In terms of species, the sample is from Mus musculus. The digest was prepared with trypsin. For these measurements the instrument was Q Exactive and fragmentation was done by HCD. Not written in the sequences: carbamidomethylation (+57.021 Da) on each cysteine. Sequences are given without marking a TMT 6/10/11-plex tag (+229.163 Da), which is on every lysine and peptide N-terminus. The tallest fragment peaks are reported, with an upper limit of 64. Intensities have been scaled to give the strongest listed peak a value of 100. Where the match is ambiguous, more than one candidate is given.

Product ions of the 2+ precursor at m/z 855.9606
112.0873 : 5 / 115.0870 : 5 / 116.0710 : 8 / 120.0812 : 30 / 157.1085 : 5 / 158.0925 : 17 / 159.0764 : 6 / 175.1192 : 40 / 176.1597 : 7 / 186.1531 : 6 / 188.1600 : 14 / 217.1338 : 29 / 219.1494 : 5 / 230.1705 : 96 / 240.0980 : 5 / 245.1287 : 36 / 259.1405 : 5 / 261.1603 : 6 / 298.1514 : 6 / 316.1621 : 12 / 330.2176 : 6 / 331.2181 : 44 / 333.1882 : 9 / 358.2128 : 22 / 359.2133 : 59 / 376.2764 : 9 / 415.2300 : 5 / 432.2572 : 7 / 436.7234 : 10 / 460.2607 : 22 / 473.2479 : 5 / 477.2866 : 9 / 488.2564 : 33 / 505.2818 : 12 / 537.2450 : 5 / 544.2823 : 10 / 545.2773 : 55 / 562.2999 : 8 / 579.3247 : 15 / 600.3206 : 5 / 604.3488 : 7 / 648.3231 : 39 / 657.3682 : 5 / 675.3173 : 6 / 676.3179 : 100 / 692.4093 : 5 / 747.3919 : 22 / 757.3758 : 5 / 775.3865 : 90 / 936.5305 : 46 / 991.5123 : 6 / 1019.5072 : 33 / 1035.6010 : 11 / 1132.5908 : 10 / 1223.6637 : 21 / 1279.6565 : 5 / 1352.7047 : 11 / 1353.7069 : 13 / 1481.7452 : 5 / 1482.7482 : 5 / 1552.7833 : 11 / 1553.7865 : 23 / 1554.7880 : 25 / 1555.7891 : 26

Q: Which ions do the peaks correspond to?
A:
y(1): 175.1192
y(3): 333.1882
y(4): 432.2572
y(5): 579.3247
y(6): 692.4093
y(8): 936.5305
y(9): 1035.6010
y(11): 1223.6637
y(12): 1352.7047
b(1): 359.2133
b(2): 488.2564
b(3): 545.2773
b(4): 676.3179
b(5): 775.3865
b(7): 1019.5072
b(8): 1132.5908
b(9): 1279.6565
y(1)-H2O: 157.1085
y(1)-NH3: 158.0925
y(2)-NH3: 259.1405
y(3)-NH3: 316.1621
y(4)-NH3: 415.2300
y(5)-NH3: 562.2999
b(5)-H2O: 757.3758
a(1): 331.2181
a(2): 460.2607
a(4): 648.3231
a(5): 747.3919
a(7): 991.5123
int(GT): 159.0764
int(PF-CO): 217.1338
int(PF): 245.1287
int(FI): 261.1603
int(PFI): 358.2128
int(PFIF): 505.2818
int(PFIFV): 604.3488
imm. R-NH3: 112.0873
imm. F: 120.0812
cleaved tag: 230.1705
y(12) iso1: 1353.7069

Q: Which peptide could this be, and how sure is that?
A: EEGMVPFIFVGTR
Assignment confidence: 0.99
Not ruled out: nothing close

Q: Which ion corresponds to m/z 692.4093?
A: m/z: 692.4093 | Ion: y(6) | Description: the last 6 residues (IFVGTR), charge 1+

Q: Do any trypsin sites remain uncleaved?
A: Zero.

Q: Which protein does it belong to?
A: FMR1 autosomal homolog 2 (Fxr2, A0A991EKZ2), residues 414 to 426.

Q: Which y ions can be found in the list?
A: y1, y3, y4, y5, y6, y8, y9, y11 and y12.